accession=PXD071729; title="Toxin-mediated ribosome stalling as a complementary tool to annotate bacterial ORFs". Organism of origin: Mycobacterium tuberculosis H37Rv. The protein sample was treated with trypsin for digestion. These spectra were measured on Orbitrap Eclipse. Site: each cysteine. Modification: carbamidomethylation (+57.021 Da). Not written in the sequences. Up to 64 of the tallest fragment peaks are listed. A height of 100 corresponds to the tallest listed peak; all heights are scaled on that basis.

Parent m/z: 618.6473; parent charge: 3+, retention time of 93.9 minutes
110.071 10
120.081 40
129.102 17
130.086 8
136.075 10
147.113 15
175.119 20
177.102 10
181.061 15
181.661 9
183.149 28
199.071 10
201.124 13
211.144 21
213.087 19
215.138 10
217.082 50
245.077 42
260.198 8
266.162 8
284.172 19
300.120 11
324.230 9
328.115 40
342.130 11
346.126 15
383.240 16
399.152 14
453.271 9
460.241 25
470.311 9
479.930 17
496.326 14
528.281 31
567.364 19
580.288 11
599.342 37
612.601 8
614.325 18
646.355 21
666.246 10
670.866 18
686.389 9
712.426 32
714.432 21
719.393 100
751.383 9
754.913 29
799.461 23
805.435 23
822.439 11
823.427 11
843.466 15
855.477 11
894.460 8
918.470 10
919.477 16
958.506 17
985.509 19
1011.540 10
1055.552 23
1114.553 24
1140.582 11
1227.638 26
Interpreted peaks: 147.113: y1 +K, 260.198: y2 +L, 822.439: y6, 985.509: y7 +Y, 1114.553: y8 +E, 1227.638: y9 +L, 614.325: y9^2+, 670.866: y10^2+ +L, 719.393: y11^2+ +P, 754.913: y12^2+ +A, 805.435: y13^2+ +T, 245.077: b2 +DE, 346.126: b3 +T, 129.102: y1-H2O, 130.086: y1-NH3, 328.115: b3-H2O, 399.152: b4-H2O, 217.082: a2, 324.230: int(PLL), 453.271: int(PLLE), 136.075: imm. Y
Suggested sequence: DETAPLLEYYRDQLK
ID confidence: firm
Modified residues: none
Molecular formula: C83H128N20O28
Matched intensity: 42%
From protein: Adenylate kinase (adk, P9WKF5)
Protein positions: 146-160
Measured neutral mass: 1852.920 Da
Likely interfering peptide: KDELLLSPDEFAIVHK [z=3] - 284.172: y2, 383.240: y3, 496.326: y4, 567.364: y5, 599.342: b5, 712.426: b6, 714.432: y6, 799.461: b7, 958.506: y8, 1011.540: b9, 1055.552: y9, 1140.582: b10